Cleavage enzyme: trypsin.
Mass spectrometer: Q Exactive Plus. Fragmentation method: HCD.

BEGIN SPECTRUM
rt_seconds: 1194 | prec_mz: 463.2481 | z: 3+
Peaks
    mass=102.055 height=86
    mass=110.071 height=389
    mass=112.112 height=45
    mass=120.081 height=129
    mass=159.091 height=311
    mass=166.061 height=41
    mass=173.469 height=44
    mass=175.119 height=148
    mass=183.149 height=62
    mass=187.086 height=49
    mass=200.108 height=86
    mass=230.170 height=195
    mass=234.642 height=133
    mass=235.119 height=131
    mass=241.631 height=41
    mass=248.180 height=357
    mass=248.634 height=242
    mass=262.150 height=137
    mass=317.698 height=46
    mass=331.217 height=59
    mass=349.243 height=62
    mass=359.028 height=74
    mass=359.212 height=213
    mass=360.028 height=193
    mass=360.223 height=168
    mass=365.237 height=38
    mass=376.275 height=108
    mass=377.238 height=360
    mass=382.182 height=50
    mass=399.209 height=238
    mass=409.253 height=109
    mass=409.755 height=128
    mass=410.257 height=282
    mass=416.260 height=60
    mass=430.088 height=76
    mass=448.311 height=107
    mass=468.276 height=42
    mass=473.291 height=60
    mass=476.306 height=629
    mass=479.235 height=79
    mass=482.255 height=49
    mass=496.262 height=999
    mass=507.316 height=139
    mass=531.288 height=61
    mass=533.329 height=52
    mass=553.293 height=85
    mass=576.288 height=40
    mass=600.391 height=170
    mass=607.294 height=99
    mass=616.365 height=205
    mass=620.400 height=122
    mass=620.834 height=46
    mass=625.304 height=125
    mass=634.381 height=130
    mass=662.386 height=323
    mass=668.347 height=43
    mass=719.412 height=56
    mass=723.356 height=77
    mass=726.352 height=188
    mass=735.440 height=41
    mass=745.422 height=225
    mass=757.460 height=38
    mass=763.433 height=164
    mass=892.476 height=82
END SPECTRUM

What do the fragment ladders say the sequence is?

The precursor appears at m/z 463.2481 with charge 3+; its neutral mass is 1386.722 Da.

y ions: C-terminus first, starting mass water plus a proton (19.018):
y1 175.119: +156.101 = R
y2 262.150: +87.031 = S
y3 399.209: +137.059 = H
y4 496.262: +97.053 = P
y5 625.304: +129.042 = E
y6 726.352: +101.048 = T
From the final y ion to the whole peptide (MH+): 661.38 = a gap of unknown composition

In the b series, reading runs from the N-terminus and begins at a proton (1.007):
b1 377.238: +376.231 = F with the terminal +229.16
b2 476.306: +99.068 = V
b3 662.386: +186.080 = W
b4 763.433: +101.047 = T
b5 892.476: +129.043 = E

[TMT6plex]-FVWTEPHSR, calculated mass 1386.725 Da, is the peptide that was matched.

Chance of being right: 99%
Assignments: y1 175.119 | y2 262.150 | y3 399.209 | y3++ 200.108 | y4 496.262 | y4++ 248.634 | y5 625.304 | y6 726.352 | b1 377.238 | b2 476.306 | b3 662.386 | b4 763.433 | b5 892.476 | y3-NH3 382.182 | y4-NH3 479.235 | y5-H2O 607.294 | b4-H2O 745.422 | a1 349.243 | a2 448.311 | a4 735.440 | internal PH 235.119 | immonium E 102.055 | immonium H 110.071 | immonium F 120.081 | immonium W 159.091 | cleaved tag 230.170